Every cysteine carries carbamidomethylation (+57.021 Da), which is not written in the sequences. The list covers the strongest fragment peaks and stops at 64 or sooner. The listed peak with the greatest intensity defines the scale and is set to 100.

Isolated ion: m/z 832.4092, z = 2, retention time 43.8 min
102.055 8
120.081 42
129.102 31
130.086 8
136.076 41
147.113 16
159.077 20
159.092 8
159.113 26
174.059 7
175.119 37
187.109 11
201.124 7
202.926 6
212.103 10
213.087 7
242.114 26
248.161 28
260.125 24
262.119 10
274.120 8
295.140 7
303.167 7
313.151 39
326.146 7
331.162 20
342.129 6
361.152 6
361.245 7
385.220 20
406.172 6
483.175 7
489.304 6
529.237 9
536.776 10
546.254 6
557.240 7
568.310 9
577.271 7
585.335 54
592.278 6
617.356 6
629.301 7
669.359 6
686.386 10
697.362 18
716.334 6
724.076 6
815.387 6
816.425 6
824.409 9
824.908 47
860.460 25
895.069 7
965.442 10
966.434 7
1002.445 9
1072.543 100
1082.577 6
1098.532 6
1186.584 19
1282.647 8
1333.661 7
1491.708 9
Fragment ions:
y1 +K	147.113
y2 +T	248.161
y3 +I	361.245
y4 +Q	489.304
y5 +Q	617.356
y7 +GW	860.460
y9 +PN(deam)	1072.543
y9 2+	536.776
y10 +N	1186.584
y11 +F	1333.661
b2 +SV	187.109
b4 +GS	331.162
b6 +FN	592.278
y1-H2O	129.102
y1-NH3	130.086
b4-H2O	313.151
a2	159.113
a4	303.167
int GSFN	406.172
immonium F	120.081
immonium W	159.092
Rank 1: SVGSFNPN(deam)GWQQITK (very high)
Chemical formula: C74H110N20O24
Calculated mass: 1662.8002 Da
Mass error: +2.2 ppm
Matched intensity: 44%
Backbone bonds with an ion: 10 of 14
Protein's organism: Homo sapiens

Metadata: The sample originates from Homo sapiens. Conditions of this sample: strain: HEK293T; medium: DMEM with 10% fetal calf serum and 2 mM glutamine; method: Q Exactive, HCD, label-free. Digestion was done with trypsin. Peptide fragmentation: HCD.